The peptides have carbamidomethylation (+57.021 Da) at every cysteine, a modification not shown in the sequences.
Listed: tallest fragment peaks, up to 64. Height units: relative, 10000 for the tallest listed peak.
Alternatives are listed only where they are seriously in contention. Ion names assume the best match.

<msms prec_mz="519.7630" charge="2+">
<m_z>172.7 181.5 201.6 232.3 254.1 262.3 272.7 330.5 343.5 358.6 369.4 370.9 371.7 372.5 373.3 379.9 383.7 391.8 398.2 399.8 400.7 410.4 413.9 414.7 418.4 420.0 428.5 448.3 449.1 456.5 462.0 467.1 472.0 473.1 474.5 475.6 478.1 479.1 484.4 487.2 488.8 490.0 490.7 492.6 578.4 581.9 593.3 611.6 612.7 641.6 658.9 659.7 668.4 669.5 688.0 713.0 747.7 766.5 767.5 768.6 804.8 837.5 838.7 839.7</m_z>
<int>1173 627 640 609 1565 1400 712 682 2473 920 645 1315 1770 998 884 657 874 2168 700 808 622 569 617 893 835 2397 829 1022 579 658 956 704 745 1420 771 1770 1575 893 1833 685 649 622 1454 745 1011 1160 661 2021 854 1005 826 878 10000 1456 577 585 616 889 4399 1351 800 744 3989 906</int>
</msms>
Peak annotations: 668.4 = y5; 767.5 = y6; 838.7 = y7; 420.0 = y7^2; 484.4 = b5; 254.1 = b3-H2O; 768.6 = y6 isotope; 839.7 = y7 isotope; 766.5 = b8-H3PO4; 232.3 = y2
Shortlist:
#1 AEAVLS[Phospho]RGR, 0.98
Mods: phosphorylation on S6
Error: +9.2 ppm

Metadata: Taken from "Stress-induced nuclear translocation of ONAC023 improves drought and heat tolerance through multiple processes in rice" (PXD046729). Organism of origin: Oryza sativa. The sample: strain: Zhonghua 11 (japonica); material: seedlings; extract: anti-FLAG immunoprecipitation, in-gel trypsin digest. These spectra were measured on LTQ Orbitrap Velos. Fragment m/z values are accurate only to about 0.5.